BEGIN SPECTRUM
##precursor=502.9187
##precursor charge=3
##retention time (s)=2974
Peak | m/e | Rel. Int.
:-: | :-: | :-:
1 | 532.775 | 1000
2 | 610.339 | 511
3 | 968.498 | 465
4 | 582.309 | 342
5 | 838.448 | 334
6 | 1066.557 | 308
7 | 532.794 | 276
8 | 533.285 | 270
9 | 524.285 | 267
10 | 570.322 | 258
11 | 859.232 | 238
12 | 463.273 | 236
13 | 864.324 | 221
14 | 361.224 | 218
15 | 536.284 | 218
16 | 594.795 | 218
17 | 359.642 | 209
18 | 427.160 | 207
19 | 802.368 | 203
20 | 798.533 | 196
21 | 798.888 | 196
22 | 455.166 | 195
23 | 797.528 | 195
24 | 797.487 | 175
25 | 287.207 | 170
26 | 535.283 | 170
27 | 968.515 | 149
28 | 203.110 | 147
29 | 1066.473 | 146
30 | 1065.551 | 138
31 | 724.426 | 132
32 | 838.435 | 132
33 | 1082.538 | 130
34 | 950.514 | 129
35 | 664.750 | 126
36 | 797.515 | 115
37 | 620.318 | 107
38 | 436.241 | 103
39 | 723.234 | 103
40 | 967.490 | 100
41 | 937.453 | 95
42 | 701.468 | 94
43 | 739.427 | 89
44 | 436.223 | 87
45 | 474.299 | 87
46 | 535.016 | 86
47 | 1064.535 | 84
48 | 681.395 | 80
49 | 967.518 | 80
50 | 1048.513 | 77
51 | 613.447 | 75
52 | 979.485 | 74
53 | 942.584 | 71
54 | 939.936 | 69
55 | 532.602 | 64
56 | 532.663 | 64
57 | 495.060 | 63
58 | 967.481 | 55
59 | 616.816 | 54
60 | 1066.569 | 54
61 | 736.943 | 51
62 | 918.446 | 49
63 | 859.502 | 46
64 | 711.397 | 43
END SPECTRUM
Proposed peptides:
1) DIDVPEDLFMGKK (prob. 99%)
Modifications: none | Error: -6.2 ppm | Source protein: CpXC domain-containing protein (NEF87_001368, A0ABY6HNJ2) | Species: Candidatus Lokiarchaeum | Order not fixed by the main ion series: D1-D3, D7-L8, M10-K13
Annotated peaks: 463.273 = y4, 610.339 = y5, 838.448 = y7, 967.490 = y8, 1064.535 = y9, 532.775 = y9(2+), 582.309 = y10(2+)

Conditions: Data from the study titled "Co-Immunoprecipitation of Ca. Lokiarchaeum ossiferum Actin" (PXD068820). Source species: Candidatus Lokiarchaeum ossiferum. Sample details: material: formaldehyde-crosslinked cell lysate; treatment: IgG beads (control); extract: immunoprecipitation, on-bead digest. Proteins were cut into peptides with trypsin. Measured on timsTOF HT.